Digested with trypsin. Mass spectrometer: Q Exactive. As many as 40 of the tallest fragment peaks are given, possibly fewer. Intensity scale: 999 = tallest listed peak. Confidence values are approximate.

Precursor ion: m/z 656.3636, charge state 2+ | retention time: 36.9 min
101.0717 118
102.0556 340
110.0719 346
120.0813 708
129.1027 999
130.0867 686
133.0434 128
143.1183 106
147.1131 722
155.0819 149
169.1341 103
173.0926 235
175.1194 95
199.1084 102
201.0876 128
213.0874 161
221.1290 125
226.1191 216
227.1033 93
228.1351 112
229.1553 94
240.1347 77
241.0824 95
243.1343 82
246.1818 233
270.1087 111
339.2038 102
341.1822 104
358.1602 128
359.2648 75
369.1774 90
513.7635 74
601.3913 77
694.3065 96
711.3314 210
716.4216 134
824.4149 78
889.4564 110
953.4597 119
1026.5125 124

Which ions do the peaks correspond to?
147.1131 → y1
246.1818 → y2
359.2648 → y3
601.3913 → y5
716.4216 → y6
241.0824 → b2
711.3314 → b6
824.4149 → b7
953.4597 → b8
129.1027 → y1-H2O
130.0867 → y1-NH3
229.1553 → y2-NH3
694.3065 → b6-NH3
213.0874 → a2
358.1602 → internal-DLE
101.0717 → immonium Q
102.0556 → immonium E

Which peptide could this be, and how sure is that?
(-17.03)-QELNKDLELVK, 99%